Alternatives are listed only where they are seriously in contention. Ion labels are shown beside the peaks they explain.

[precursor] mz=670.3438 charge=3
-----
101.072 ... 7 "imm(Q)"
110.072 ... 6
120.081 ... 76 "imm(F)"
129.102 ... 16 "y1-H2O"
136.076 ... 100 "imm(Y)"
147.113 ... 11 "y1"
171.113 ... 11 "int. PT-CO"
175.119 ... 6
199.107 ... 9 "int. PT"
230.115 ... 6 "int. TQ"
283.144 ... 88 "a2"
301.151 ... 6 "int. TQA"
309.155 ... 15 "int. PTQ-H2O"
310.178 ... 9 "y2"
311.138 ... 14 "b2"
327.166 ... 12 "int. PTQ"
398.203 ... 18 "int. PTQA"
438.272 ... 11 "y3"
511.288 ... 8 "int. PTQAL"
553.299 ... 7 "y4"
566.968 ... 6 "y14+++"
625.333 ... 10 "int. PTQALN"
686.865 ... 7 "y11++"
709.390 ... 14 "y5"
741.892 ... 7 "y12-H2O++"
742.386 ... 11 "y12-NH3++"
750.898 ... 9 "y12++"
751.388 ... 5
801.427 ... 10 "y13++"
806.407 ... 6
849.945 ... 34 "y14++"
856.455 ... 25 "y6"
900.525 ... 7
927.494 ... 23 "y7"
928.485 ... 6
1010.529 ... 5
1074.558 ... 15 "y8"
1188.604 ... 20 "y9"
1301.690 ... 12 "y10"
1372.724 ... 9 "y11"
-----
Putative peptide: YFPTQALNFAFK[Formyl]DKYK, 0.90
Elemental formula: C98H137N21O25; Monoisotopic mass: 2008.0094 Da; Neutral mass: 2008.010 Da

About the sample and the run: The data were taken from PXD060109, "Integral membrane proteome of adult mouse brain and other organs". The biological source of the sample is Mus musculus. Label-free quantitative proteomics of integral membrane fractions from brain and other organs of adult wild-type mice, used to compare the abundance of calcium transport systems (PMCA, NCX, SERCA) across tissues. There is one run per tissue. The sample: genotype: wild type; material: spleen; extract: integral membrane fraction (carbonate-extracted); time: adult. The digestion used trypsin.